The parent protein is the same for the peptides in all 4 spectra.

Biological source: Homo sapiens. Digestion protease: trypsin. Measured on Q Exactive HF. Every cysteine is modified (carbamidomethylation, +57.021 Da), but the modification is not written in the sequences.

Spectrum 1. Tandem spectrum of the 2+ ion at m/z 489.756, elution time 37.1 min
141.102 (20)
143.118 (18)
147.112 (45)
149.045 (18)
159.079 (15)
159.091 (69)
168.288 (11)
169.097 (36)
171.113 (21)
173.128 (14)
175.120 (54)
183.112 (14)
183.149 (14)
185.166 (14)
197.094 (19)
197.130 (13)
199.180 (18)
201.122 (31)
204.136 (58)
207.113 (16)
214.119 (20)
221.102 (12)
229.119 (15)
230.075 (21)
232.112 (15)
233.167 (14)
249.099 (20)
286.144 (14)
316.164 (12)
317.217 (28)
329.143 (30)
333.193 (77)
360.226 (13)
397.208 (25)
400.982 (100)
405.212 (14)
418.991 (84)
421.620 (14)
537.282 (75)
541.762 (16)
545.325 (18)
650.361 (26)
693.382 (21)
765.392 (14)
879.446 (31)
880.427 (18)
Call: VNDIGFWK (99%)
Fragment ions:
333.193  y2
537.282  y4
159.091  W immonium
147.112  y1
879.446  y7
329.143  b3
650.361  y5
214.119  b2
197.094  b2-NH3
765.392  y6
316.164  y2-NH3

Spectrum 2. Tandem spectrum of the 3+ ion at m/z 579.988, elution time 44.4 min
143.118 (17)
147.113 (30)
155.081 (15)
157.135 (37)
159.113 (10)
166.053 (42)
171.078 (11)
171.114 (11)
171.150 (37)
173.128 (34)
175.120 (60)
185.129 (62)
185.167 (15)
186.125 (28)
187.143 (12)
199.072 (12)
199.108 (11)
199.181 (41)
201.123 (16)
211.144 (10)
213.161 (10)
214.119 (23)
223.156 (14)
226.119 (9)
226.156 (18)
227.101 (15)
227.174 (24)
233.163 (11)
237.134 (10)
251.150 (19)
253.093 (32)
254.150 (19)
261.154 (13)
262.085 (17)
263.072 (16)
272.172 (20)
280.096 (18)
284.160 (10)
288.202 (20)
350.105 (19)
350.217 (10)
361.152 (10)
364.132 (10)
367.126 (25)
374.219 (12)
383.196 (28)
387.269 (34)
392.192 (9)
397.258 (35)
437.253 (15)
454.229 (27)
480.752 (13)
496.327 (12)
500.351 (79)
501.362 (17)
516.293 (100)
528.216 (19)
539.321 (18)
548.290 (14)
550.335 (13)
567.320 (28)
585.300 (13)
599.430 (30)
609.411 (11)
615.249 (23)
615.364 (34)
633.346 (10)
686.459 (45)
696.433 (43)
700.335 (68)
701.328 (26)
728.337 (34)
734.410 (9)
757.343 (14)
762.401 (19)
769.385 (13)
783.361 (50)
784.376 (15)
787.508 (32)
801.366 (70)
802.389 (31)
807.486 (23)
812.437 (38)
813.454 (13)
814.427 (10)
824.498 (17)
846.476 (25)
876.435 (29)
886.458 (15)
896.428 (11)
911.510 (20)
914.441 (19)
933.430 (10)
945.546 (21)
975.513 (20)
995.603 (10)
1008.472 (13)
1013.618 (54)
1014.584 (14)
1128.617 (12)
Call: LRDAEDTLQSLVHIK (99%)
Fragment ions:
801.366  b7
700.335  b6
783.361  b7-H2O
696.433  y6
397.258  y3
147.113  y1
807.486  y7-NH3
914.441  b8
824.498  y7
886.458  a8
585.300  b5
496.327  y4
609.411  y5
633.346  y11-NH3++
392.192  b7-H2O++

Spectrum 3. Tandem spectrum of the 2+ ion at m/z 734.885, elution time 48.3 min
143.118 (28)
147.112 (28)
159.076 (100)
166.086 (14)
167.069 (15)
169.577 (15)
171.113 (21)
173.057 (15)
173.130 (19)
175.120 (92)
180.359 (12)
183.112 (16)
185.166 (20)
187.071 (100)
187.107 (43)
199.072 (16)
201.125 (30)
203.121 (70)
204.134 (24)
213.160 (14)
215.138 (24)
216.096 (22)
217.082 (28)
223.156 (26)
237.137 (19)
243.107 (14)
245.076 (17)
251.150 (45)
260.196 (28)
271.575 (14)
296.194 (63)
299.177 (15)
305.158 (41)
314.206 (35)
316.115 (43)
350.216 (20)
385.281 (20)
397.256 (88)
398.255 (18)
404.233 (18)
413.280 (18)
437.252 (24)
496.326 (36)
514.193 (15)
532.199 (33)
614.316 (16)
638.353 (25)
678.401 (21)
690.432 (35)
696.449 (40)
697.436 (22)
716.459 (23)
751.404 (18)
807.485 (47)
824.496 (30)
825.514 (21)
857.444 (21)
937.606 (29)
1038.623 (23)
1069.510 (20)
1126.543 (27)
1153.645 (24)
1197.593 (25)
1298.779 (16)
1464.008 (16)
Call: DAEDTLQSLVHIK (99%)
Fragment ions:
187.071  b2
159.076  a2
397.256  y3
807.485  y7-NH3
316.115  b3
696.449  y6
496.326  y4
532.199  b5
824.496  y7
260.196  y2
147.112  y1
437.252  internal SLVH
1153.645  y10
1038.623  y9
350.216  internal LVH
404.233  y7-NH3++

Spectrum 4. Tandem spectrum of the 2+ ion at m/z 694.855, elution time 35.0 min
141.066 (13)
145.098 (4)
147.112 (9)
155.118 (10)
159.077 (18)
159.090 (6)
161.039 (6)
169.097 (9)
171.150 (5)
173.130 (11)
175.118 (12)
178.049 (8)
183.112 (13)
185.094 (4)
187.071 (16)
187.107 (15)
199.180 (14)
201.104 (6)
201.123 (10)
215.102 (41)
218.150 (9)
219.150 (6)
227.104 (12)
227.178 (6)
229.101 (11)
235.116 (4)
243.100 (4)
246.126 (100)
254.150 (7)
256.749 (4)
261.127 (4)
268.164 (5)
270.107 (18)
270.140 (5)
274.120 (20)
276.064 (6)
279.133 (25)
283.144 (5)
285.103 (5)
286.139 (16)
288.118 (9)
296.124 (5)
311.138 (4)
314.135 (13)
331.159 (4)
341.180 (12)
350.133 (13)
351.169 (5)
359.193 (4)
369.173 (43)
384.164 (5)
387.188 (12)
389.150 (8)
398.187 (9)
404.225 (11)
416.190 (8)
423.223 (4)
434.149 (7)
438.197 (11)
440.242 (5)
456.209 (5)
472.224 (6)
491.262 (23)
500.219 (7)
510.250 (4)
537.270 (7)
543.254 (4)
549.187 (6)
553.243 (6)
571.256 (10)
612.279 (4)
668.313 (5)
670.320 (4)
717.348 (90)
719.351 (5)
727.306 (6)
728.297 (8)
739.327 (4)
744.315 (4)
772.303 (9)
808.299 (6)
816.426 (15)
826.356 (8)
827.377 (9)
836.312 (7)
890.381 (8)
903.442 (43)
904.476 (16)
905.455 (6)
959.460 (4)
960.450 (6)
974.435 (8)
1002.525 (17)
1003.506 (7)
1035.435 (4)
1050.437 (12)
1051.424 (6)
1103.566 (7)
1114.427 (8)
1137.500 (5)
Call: VDATVSVPESWAK (99%)
Fragment ions:
717.348  y6
369.173  b4-H2O
903.442  y8
215.102  b2
491.262  y4
270.107  internal DAT-H2O
1002.525  y9
286.139  b3
816.426  y7
187.107  a2
314.135  internal PES
387.188  b4
404.225  y3
201.123  y2-NH3
288.118  internal DAT
218.150  y2
147.112  y1
1103.566  y10
159.090  W immonium
296.124  internal PES-H2O
359.193  a4

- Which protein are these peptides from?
  Tektin-3 (TEKT3, Q9BXF9).

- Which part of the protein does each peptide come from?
  VNDIGFWK (150-157), VDATVSVPESWAK (290-302), LRDAEDTLQSLVHIK (438-452), DAEDTLQSLVHIK (440-452).

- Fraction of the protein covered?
  36 of 490 residues covered (7%).